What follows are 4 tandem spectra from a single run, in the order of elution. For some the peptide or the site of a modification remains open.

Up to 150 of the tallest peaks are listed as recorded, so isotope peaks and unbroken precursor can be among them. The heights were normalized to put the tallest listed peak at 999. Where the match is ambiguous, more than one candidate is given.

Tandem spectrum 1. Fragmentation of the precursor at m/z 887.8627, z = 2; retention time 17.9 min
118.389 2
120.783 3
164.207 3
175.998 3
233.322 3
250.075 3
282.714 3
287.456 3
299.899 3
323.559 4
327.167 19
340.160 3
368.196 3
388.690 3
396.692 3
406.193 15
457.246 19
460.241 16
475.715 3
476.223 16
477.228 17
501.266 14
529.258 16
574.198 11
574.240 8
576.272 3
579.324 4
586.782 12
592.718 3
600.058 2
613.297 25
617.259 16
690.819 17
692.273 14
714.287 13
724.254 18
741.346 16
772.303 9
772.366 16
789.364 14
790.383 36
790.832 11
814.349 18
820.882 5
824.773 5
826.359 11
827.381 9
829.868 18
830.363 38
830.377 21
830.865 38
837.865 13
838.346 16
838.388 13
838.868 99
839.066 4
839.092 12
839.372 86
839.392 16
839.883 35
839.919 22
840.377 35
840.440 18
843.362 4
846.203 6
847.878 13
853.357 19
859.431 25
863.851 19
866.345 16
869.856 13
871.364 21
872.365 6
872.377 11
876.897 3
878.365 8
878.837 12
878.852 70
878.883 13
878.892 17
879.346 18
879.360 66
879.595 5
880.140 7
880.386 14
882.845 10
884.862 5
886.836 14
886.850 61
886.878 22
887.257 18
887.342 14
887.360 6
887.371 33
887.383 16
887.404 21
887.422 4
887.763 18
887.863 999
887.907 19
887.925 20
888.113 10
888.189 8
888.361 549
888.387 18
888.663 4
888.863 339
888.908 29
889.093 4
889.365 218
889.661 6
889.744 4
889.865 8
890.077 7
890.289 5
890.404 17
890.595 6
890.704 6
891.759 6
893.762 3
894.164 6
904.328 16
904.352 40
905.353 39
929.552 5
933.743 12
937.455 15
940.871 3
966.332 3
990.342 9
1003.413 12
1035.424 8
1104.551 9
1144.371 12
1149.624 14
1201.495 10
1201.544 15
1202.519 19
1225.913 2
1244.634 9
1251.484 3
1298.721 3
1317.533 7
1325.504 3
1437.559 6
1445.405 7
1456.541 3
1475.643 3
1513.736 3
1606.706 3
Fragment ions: [(460.241, "y4"), (476.223, "b4-H3PO4"), (529.258, "y5-H3PO4"), (574.198, "b4"), (724.254, "y6-NH3"), (772.303, "b6"), (838.868, "parent-H3PO4++"), (839.372, "parent-H3PO4++ isotope"), (853.357, "b7-H2O"), (871.364, "b7"), (872.365, "b7 isotope"), (878.852, "parent-H2O++"), (879.346, "parent-H2O++ isotope"), (887.863, "parent++"), (904.352, "y7"), (905.353, "y7 isotope"), (1003.413, "y8"), (1201.495, "y10"), (1437.559, "y12-H2O")]
Peptide candidates:
1) YRSS[Phospho]PTVYNS[Phospho]PTDK - 40%
2) YRSS[Phospho]PTVY[Phospho]NSPTDK - 30%
3) YRS[Phospho]SPTVYNS[Phospho]PTDK - 10%
4) YRS[Phospho]SPTVY[Phospho]NSPTDK - 5%

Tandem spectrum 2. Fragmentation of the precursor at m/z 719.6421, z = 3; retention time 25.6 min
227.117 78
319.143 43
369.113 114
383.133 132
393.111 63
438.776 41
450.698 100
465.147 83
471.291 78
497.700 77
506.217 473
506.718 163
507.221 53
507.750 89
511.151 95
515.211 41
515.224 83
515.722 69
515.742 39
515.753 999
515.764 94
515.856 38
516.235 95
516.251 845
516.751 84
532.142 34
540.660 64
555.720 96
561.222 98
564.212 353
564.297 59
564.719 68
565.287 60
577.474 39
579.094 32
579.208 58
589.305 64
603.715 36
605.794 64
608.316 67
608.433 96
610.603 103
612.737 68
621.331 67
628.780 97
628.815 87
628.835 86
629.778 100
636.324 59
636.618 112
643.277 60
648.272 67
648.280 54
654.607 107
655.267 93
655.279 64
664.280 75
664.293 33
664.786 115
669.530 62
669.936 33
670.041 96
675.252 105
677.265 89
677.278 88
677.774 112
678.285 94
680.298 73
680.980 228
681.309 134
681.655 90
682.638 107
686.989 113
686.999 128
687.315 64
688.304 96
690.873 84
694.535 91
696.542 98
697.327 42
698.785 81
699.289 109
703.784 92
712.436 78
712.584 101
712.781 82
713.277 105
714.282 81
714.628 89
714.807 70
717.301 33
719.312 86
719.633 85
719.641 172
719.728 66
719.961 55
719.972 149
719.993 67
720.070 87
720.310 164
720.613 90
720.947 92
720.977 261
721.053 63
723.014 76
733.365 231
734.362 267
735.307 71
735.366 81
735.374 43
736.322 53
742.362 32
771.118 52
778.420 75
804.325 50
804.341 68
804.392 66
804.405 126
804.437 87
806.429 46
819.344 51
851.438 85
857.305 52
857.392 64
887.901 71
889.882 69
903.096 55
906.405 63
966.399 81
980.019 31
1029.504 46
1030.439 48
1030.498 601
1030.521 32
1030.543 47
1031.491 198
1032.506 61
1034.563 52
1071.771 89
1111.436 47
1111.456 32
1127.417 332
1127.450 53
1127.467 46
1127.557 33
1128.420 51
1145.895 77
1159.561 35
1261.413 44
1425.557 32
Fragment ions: [(383.133, "b3"), (515.224, "b10-H3PO4++"), (515.722, "b10-H3PO4++ isotope"), (515.753, "y9++"), (564.212, "b10++"), (564.719, "b10++ isotope"), (612.737, "b11++"), (648.272, "b6"), (677.265, "b12++"), (686.989, "parent-H3PO4+++"), (703.784, "b13-H2O++"), (712.781, "b13++"), (713.277, "b13++ isotope"), (717.301, "b7-H2O"), (719.641, "parent+++"), (719.972, "parent+++ isotope"), (720.310, "parent+++ 2nd isotope"), (733.365, "y6"), (735.307, "b7"), (804.325, "b8-H3PO4"), (804.405, "y7"), (887.901, "y16++"), (1030.498, "y9"), (1127.417, "b10")]
Peptide candidates:
1) KSS[Phospho]PPASS[Phospho]PQPEAPTSSWR - 65%
2) KS[Phospho]SPPASS[Phospho]PQPEAPTSSWR - 15%
3) something unlisted - 20%

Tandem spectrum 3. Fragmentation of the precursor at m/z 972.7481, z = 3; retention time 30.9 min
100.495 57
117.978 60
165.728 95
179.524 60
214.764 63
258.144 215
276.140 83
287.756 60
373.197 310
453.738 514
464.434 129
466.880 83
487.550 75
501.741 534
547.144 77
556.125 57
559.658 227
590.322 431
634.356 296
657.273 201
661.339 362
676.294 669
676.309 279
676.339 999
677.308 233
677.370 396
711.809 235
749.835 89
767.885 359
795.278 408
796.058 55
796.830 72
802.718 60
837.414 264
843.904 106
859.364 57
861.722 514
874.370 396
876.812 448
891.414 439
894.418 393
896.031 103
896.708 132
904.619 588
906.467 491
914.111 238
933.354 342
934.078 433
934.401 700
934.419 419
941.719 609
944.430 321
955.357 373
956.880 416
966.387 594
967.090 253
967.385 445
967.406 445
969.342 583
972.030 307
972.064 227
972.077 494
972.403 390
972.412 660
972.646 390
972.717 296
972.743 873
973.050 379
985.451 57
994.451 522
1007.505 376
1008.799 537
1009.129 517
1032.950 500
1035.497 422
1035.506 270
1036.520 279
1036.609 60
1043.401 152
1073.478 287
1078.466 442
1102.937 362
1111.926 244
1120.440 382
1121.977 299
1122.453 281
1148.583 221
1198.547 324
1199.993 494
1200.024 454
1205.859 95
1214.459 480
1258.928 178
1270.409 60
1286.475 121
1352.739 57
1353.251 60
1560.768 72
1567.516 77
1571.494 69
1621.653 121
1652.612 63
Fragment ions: [(453.738, "y8++"), (590.322, "y5"), (657.273, "b7-H3PO4"), (677.370, "y6"), (906.467, "y8"), (944.430, "b10-H3PO4"), (972.743, "parent+++"), (985.451, "y18-H2O++"), (994.451, "y18++"), (1035.506, "y9"), (1148.583, "y10")]
Peptide candidates:
1) S[Phospho]QSSEGVSSLSSS[Phospho]PSNSLETQSQSLSR - 25%
2) S[Phospho]QSSEGVSSLSSSPSNS[Phospho]LETQSQSLSR - 10%
3) S[Phospho]QSSEGVSSLSSSPS[Phospho]NSLETQSQSLSR - 10%
4) S[Phospho]QSSEGVSSLSS[Phospho]SPSNSLETQSQSLSR - 5%
5) something unlisted - 50%

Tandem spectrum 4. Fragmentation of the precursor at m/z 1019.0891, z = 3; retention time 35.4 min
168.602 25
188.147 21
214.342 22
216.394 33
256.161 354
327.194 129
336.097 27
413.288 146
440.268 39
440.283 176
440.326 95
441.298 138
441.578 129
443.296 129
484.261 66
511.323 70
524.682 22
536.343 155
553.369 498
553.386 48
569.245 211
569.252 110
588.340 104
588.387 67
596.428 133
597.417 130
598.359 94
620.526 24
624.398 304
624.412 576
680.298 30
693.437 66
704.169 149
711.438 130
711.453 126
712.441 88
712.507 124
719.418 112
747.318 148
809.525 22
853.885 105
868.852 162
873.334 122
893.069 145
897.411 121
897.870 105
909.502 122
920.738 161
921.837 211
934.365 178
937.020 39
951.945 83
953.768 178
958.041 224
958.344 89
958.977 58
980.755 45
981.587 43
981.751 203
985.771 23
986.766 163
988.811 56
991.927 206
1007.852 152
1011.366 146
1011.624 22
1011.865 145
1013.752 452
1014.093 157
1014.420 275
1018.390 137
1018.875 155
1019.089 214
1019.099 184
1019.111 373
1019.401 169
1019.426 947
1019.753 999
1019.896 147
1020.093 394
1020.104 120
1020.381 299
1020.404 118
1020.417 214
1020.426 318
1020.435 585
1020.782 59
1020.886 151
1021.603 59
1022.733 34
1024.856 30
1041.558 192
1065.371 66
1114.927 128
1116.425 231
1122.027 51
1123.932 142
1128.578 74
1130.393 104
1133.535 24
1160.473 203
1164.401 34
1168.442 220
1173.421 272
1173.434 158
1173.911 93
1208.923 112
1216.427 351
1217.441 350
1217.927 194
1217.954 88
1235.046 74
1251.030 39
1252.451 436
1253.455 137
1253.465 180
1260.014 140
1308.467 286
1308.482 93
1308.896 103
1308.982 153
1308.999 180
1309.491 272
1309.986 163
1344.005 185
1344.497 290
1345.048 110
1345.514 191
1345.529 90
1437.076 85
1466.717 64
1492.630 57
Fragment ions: [(256.161, "b3"), (440.283, "b5"), (553.369, "b6"), (569.252, "y9++"), (588.340, "y5"), (624.412, "b7"), (693.437, "b8-H2O"), (711.438, "b8"), (712.441, "b8 isotope"), (909.502, "b10-H2O"), (1007.852, "y16++"), (1019.089, "parent+++"), (1041.558, "b11"), (1123.932, "y19-H3PO4++"), (1128.578, "b12"), (1164.401, "y19-NH3++"), (1216.427, "y20++"), (1308.482, "y22++"), (1308.982, "y22++ isotope"), (1309.491, "y22++ 2nd isotope"), (1309.986, "y22++ 3rd isotope"), (1344.005, "y23++"), (1344.497, "y23++ isotope"), (1492.630, "y12")]
Peptide candidates:
1) LAALALASSENSSS[Phospho]T[Phospho]PEEC[Carbamidomethyl]EEMSEKPK - 35%
2) LAALALASSENSS[Phospho]ST[Phospho]PEEC[Carbamidomethyl]EEMSEKPK - 20%
3) LAALALASSENSS[Phospho]S[Phospho]TPEEC[Carbamidomethyl]EEMSEKPK - 10%
4) LAALALASSENS[Phospho]SST[Phospho]PEEC[Carbamidomethyl]EEMSEKPK - 10%
5) something unlisted - 25%

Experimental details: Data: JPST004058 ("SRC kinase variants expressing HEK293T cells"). Sample species: Homo sapiens. Lysate digested with EasyPep Mini kit; phosphopeptides enriched with High-Select TiO2 kit; LC-MS/MS. Conditions of this sample: strain: HEK293T; material: cell lysate; extract: TiO2 phosphopeptide enrichment; genotype: GFP only (control). The digest was prepared with trypsin.